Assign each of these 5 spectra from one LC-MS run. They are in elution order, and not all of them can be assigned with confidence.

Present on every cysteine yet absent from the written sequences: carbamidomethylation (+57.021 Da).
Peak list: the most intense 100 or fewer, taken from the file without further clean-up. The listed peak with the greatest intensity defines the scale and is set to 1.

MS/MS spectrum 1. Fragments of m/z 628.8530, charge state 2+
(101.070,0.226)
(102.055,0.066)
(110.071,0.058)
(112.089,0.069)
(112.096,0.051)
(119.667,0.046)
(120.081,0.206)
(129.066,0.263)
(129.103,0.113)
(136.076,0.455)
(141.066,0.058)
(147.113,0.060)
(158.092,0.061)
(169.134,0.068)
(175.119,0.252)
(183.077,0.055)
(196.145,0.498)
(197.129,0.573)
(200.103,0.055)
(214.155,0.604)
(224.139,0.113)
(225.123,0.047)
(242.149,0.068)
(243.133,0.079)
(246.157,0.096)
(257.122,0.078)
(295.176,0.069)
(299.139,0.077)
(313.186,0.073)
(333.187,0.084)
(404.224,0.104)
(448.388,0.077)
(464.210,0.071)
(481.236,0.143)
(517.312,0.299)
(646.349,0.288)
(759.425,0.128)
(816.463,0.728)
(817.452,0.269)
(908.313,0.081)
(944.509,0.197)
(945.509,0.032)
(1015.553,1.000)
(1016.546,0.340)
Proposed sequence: QIAQGLEIASAR
Confidence in the match: 0.99
Peak annotations:
* 175.119 = y1
* 246.157 = y2
* 333.187 = y3
* 404.224 = y4
* 517.312 = y5
* 646.349 = y6
* 759.425 = y7
* 816.463 = y8
* 944.509 = y9
* 1015.553 = y10
* 242.149 = b2
* 313.186 = b3
* 158.092 = y1-NH3
* 224.139 = b2-H2O
* 225.123 = b2-NH3
* 295.176 = b3-H2O
* 481.236 = b5-NH3
* 101.070 = a1
* 214.155 = a2
* 200.103 = internal AQ
* 243.133 = internal LE
* 257.122 = internal AQG
* 102.055 = immonium E
* 945.509 = y9 isotope

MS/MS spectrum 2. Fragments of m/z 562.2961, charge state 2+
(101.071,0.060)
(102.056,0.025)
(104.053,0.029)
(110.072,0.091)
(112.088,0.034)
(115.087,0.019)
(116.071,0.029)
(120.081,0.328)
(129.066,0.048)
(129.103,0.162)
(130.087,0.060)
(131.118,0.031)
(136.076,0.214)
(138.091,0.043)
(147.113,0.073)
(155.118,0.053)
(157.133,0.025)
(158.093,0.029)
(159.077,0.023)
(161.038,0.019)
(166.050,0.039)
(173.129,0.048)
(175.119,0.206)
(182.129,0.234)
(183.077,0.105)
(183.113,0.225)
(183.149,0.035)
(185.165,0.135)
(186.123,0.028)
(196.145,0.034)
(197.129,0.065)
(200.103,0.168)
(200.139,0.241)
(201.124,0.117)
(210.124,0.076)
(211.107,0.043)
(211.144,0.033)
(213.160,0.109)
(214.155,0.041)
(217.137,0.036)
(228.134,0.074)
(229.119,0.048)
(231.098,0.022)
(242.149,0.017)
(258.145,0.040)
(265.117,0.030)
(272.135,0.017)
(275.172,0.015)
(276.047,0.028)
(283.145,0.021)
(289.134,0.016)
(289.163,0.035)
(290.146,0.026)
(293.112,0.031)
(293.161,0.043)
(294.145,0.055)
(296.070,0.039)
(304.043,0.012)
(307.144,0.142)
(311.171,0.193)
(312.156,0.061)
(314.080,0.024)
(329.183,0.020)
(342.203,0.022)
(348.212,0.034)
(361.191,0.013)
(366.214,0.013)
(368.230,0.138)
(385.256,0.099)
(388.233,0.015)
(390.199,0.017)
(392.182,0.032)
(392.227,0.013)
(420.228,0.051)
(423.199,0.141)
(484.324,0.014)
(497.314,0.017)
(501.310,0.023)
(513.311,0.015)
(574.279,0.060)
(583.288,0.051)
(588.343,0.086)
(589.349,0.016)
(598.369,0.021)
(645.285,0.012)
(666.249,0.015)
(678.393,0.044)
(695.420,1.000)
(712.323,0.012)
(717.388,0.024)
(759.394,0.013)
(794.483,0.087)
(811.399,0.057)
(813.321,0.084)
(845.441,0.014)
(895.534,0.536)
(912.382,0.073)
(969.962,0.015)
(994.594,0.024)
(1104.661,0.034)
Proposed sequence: AQIVEYLCK
Confidence in the match: 0.90
Peak annotations:
* 147.113 = y1
* 307.144 = y2
* 420.228 = y3
* 583.288 = y4
* 712.323 = y5
* 811.399 = y6
* 200.103 = b2
* 129.103 = y1-H2O
* 130.087 = y1-NH3
* 289.134 = y2-H2O
* 183.077 = b2-NH3
* 101.071 = immonium Q
* 102.056 = immonium E
* 136.076 = immonium Y

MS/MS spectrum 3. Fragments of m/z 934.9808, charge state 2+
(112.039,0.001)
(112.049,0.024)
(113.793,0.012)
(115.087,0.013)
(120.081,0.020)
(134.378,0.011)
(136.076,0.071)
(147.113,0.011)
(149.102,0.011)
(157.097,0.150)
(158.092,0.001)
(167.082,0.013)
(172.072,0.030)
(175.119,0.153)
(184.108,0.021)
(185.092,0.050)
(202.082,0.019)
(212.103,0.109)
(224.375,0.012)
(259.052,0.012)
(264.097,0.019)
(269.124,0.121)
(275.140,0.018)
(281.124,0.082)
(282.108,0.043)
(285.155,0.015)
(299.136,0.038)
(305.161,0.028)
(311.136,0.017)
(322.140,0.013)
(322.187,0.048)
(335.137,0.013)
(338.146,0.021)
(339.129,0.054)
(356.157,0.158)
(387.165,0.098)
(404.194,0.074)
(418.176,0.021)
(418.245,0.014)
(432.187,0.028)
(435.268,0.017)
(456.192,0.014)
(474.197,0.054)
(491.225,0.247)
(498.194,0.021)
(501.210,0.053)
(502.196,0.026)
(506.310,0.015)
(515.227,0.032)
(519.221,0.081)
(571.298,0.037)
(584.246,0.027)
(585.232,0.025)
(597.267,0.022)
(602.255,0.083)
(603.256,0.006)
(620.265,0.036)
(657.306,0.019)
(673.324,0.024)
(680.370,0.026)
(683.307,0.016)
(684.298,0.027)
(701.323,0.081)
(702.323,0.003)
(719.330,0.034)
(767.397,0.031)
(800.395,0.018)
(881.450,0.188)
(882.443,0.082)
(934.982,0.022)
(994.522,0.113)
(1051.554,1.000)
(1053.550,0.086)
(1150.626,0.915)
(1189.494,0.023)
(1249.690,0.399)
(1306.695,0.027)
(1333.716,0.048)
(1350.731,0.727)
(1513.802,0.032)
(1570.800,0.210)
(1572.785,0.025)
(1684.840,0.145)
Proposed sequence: SPNGYTVVGINSSSAIFR
Confidence in the match: 0.99
Peak annotations:
* 175.119 = y1
* 322.187 = y2
* 435.268 = y3
* 506.310 = y4
* 680.370 = y6
* 767.397 = y7
* 881.450 = y8
* 994.522 = y9
* 1051.554 = y10
* 1150.626 = y11
* 1249.690 = y12
* 1350.731 = y13
* 1513.802 = y14
* 1570.800 = y15
* 1684.840 = y16
* 185.092 = b2
* 299.136 = b3
* 356.157 = b4
* 519.221 = b5
* 620.265 = b6
* 719.330 = b7
* 158.092 = y1-NH3
* 305.161 = y2-NH3
* 418.245 = y3-NH3
* 1333.716 = y13-NH3
* 167.082 = b2-H2O
* 281.124 = b3-H2O
* 282.108 = b3-NH3
* 338.146 = b4-H2O
* 339.129 = b4-NH3
* 501.210 = b5-H2O
* 502.196 = b5-NH3
* 602.255 = b6-H2O
* 701.323 = b7-H2O
* 800.395 = b8-H2O
* 157.097 = a2
* 491.225 = a5
* 934.982 = precursor(2+)
* 172.072 = internal NG
* 184.108 = internal PN-CO
* 202.082 = internal NS
* 212.103 = internal PN
* 269.124 = internal PNG
* 285.155 = internal GIN
* 322.140 = internal GYT
* 335.137 = internal NGY
* 432.187 = internal PNGY
* 120.081 = immonium F
* 136.076 = immonium Y
* 603.256 = b6-H2O isotope
* 702.323 = b7-H2O isotope

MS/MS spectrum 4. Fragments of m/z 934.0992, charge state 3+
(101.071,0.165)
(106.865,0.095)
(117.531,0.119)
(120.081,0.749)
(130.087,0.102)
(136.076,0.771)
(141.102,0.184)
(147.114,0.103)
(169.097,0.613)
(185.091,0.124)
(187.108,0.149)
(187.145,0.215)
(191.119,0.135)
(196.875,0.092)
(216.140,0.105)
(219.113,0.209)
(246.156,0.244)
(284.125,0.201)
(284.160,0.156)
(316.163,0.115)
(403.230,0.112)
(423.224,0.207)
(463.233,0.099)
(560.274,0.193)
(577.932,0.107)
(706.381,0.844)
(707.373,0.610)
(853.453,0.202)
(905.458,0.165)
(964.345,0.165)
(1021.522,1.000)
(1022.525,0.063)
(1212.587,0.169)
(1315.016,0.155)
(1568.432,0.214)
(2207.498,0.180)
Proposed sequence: AFANSYM[Oxidation]LSADVSAGYDPAFPSVFEK
Confidence in the match: 0.60
Alternative assignments: anything else (0.40)
Peak annotations:
* 147.114 = y1
* 423.224 = y3
* 706.381 = y6
* 853.453 = y7
* 1021.522 = y9
* 219.113 = b2
* 130.087 = y1-NH3
* 560.274 = y10-NH3(2+)
* 191.119 = a2
* 141.102 = internal PA-CO
* 169.097 = internal PA
* 185.091 = internal PS
* 187.108 = internal VS
* 284.125 = internal DPA
* 284.160 = internal PSV
* 120.081 = immonium F
* 136.076 = immonium Y
* 1022.525 = y9 isotope

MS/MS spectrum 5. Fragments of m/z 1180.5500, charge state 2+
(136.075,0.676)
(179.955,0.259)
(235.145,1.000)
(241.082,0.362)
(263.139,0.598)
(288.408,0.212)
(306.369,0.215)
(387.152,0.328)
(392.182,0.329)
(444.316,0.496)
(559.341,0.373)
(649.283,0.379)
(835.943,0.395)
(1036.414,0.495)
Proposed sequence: VYEEQVSMMEMVMDVDAIIK
Confidence in the match: 0.90
Peak annotations:
* 444.316 = y4
* 559.341 = y5
* 263.139 = b2
* 392.182 = b3
* 649.283 = b5
* 235.145 = a2
* 387.152 = internal EEQ
* 136.075 = immonium Y

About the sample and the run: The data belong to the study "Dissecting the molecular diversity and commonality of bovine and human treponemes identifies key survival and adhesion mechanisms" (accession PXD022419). Proteolytic enzyme: trypsin. Instrument = Q Exactive.